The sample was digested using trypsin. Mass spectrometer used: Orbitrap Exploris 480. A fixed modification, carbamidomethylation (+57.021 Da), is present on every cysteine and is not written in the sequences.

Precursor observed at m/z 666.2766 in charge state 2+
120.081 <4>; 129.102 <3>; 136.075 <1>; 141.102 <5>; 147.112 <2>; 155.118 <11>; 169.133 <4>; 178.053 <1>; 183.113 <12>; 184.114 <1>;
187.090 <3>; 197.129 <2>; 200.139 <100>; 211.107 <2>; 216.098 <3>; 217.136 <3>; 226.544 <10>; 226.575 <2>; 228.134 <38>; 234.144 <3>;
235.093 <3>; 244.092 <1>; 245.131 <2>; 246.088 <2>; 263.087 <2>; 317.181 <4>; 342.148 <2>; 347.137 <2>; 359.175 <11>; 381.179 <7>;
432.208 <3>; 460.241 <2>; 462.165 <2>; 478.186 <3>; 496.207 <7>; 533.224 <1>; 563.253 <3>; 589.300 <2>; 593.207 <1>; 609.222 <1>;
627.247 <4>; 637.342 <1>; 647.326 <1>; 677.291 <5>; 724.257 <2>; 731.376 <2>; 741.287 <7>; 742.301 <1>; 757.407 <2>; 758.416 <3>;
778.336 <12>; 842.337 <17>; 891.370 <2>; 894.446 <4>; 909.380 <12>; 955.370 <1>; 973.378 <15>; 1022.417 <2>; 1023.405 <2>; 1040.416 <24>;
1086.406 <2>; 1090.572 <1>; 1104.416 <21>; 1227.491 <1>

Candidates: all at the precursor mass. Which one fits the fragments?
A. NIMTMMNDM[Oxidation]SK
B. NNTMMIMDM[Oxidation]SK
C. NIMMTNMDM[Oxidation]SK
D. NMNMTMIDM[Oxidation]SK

NIMMTNMDM[Oxidation]SK (C). The matched b and y ions number 9 for A, 5 for B, 11 for C and 5 for D.

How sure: near certain, 99%
Fragment annotation:
129.10: y1-H2O+
147.11: y1+
200.14: a2+
211.11: b2-NH3+
216.10: internal TN
217.14: internal IM-CO
228.13: b2+
234.14: y2+
235.09: internal MM-CO
245.13: internal IM
246.09: internal NM
263.09: internal MM
317.18: y3-CH4SO+
342.15: b3-NH3+
347.14: internal MTN
359.18: b3+
381.18: y3+
432.21: y4-CH4SO+
462.17: internal TNMD
478.19: y8-H2O++
496.21: y4+
563.25: y5-CH4SO+
627.25: y5+
677.29: y6-CH4SO+
724.26: y6-NH3+
741.29: y6+
778.34: y7-CH4SO+
842.34: y7+
909.38: y8-CH4SO+
955.37: y8-H2O+
973.38: y8+
1040.42: y9-CH4SO+
1086.41: y9-H2O+
1104.42: y9+